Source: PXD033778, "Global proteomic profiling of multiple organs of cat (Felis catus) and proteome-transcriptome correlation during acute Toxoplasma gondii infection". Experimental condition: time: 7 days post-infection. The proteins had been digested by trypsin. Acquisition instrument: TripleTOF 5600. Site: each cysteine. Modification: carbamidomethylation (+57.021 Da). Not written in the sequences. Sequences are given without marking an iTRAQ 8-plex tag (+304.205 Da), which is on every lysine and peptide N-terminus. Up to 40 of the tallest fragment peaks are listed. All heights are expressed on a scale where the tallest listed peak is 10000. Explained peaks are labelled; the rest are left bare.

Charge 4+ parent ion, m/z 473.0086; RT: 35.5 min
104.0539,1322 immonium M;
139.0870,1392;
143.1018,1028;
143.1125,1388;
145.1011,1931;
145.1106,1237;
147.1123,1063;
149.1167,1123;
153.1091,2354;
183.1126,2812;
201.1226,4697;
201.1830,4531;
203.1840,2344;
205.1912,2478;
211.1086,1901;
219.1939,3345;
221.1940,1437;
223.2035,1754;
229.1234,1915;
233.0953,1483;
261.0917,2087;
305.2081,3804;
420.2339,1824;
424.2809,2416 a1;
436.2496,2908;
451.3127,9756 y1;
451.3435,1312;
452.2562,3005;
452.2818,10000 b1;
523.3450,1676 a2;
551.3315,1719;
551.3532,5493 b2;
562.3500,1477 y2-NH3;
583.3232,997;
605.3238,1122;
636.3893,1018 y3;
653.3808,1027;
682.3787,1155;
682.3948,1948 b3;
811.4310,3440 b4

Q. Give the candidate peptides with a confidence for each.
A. FVMEVEVDGQK
Confidence in the match: secure
Competing matches: n/a

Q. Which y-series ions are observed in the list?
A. y1 and y3.

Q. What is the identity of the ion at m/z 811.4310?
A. At m/z 811.4310 the ion is b4, which denotes the first 4 residues (FVME), charge 1+.